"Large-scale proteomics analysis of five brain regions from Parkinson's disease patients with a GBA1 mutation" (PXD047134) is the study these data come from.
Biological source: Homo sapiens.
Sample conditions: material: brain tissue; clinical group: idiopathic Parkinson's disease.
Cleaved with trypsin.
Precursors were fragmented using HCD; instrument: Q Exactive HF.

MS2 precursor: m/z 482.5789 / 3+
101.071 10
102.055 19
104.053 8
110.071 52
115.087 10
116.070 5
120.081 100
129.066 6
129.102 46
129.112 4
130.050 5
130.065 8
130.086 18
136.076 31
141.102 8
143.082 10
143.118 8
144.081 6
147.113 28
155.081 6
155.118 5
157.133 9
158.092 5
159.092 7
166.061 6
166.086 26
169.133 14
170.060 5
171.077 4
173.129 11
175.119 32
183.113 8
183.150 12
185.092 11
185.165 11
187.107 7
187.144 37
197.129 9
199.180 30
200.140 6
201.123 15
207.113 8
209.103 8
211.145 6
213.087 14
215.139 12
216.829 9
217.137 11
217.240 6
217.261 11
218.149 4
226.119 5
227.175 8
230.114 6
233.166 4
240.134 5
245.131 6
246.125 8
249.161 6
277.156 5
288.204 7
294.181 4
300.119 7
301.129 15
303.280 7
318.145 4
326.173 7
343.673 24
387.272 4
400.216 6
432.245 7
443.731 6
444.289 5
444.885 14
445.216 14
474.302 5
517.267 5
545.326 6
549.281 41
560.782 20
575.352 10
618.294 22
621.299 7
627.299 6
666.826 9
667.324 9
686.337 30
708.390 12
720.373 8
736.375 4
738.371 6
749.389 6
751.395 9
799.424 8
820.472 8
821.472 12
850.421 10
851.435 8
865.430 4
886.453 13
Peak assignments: 104.053 imm M, 110.071 imm H, 120.081 imm F, 129.112 imm R, 158.092 y1-NH3+, 175.119 y1+, 183.150 a2+, 211.145 b2+, 300.119 internal-PDS, 326.173 b3+, 343.673 y6++, 400.216 y7++, 443.731 y8++, 444.885 y12+++, 445.216 y12+++ isotope, 517.267 y9++, 549.281 y5+, 560.782 y10++, 618.294 y11++, 627.299 b12-H2O++, 666.826 y12++, 667.324 y12++ isotope, 686.337 y6+, 799.424 y7+, 886.453 y8+
Assignment: LPDSFSLHGSVMR
Confidence: secure
Molecular formula: C63H100N18O19S | Share of listed intensity explained: 38% | Bond coverage: 9 of 12 | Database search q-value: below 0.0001 | Protein match: Vacuolar protein sorting-associated protein 8 homolog (VPS8, Q8N3P4) | Location: 122-134
Likely interfering peptide: AALYILGDK (2+, m/z 482.28): 143.082 b2+, 147.113 y1+, 432.245 y4+, 545.326 y5+, 708.390 y6+, 821.472 y7+